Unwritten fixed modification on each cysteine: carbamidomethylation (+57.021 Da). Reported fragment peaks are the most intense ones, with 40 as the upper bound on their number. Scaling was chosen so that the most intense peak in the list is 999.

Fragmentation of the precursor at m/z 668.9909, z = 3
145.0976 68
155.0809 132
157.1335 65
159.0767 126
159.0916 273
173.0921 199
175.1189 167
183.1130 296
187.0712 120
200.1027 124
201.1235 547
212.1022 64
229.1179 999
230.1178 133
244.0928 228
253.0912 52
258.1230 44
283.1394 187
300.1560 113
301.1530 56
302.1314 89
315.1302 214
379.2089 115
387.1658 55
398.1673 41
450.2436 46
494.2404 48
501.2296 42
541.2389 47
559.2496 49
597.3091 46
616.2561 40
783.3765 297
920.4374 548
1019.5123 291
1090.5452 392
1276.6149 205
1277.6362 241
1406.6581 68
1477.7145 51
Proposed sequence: IDAGATAEWAVHDAFAGFR
Match confidence: more likely than not
Other contenders: LDAGATAEWAVHDAFAGFR [less likely]
Mass alone cannot separate the I and L versions.
Neutral mass: 2003.951 Da
Peaks accounted for under the best match: 175.12 [y1 +R] | 379.21 [y3 +GF] | 450.24 [y4 +A] | 597.31 [y5 +F] | 783.38 [y7 +DA] | 920.44 [y8 +H] | 1019.51 [y9 +V] | 1090.55 [y10 +A] | 1276.61 [y11 +W] | 229.12 [b2 +ID] | 300.16 [b3 +A] | 201.12 [a2] | 145.10 [internal AT-CO] | 155.08 [internal AT-H2O] | 159.08 [internal DA-CO] | 173.09 [internal AT] | 187.07 [internal DA] | 200.10 [internal AGA] | 244.09 [internal DAG] | 253.09 [internal HD] | 258.12 [internal WA] | 301.15 [internal AGAT] | 315.13 [internal DAGA] | 387.17 [internal AEW] | 159.09 [W immonium]

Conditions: Sampled organism(s): Microbacterium sp. Experimental condition: strain: HG3. The proteins were cleaved with trypsin. The spectra were recorded on Q Exactive HF.